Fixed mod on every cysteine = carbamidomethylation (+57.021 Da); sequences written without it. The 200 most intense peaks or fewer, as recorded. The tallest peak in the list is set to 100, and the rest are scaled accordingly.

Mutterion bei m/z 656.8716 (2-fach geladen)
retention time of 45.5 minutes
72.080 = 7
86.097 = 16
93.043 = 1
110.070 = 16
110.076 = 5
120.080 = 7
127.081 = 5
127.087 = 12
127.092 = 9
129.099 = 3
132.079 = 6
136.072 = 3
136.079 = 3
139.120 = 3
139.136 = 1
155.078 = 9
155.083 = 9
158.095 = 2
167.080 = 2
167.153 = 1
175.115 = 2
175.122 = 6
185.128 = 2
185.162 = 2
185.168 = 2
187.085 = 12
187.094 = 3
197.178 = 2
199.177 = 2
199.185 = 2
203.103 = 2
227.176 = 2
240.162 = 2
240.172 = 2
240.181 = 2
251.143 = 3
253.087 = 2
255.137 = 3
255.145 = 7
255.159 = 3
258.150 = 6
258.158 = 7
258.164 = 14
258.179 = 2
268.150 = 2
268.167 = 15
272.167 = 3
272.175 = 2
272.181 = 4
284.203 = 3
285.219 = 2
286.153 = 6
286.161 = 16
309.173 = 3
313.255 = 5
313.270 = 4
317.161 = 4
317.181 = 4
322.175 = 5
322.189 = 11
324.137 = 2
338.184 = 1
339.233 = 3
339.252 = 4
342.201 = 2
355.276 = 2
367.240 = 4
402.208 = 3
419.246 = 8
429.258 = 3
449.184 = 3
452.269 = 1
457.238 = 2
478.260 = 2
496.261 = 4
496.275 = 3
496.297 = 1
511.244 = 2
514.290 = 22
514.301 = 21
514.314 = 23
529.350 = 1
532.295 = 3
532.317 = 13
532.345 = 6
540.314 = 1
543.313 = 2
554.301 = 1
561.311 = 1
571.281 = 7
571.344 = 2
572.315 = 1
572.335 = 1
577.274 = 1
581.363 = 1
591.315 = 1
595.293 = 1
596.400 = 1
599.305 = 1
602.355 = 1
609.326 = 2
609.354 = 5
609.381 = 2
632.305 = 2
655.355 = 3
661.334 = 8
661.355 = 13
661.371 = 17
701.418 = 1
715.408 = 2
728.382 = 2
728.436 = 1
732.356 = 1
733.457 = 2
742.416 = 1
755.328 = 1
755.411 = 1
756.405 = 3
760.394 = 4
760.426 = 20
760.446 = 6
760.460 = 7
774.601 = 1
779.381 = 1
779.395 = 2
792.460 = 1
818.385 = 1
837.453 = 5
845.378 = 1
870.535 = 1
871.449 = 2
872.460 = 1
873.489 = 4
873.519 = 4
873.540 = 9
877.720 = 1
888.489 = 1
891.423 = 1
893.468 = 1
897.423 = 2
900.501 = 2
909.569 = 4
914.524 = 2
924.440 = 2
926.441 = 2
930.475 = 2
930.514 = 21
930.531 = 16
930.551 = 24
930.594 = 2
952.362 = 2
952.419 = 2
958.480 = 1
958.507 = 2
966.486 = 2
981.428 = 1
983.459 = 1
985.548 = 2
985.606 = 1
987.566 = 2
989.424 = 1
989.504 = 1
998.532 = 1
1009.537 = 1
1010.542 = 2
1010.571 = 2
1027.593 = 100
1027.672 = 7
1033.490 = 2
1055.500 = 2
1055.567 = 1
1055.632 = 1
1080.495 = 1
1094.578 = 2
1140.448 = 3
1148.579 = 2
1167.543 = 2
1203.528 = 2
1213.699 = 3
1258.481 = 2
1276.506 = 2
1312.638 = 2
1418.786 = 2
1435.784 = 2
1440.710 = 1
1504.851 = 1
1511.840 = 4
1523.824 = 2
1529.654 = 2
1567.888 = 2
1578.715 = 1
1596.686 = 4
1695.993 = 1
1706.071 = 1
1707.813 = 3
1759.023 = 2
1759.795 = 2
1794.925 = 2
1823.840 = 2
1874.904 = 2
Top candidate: VWPGLVELFPR
Conf.: confident
Modified residues: none | Calculated monoisotopic mass: 1311.7339 Da | Residues whose order the peaks leave open: V1-W2
Identified fragments:
immonium V	72.080
immonium L/I	86.097
immonium F	120.080
y1-NH3+	158.095
y1+	175.122
y2-NH3+	255.145
a2+	258.158
int PGL	268.167
y2+	272.175
b2+	286.153
int LVE	342.201
y3-NH3+	402.208
y3+	419.246
int PGLVE	496.275
y9++	514.301
y4-H2O+	514.314
y4+	532.317
y5+	661.371
y6-H2O+	742.416
y6+	760.426
y7+	873.519
y8+	930.531
y9-NH3+	1010.571
y9+	1027.593

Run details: Sampled organism(s): Streptomyces globisporus. Mycelium sonicated in ammonium bicarbonate, TCA/acetone precipitation, DTT reduction, iodoacetamide alkylation, trypsin/LysC digestion; microflow C18 LC (90 min gradient) on a TripleTOF 5600, positive ESI, data-dependent acquisition. Sample details: material: mycelium; setting: rhizosphere isolate of wild medicinal plants; medium: ISP-4 broth; time: 3 days growth; extract: intracellular proteins, tryptic digest. Enzymatic digestion was performed using trypsin. Which instrument? TripleTOF 5600.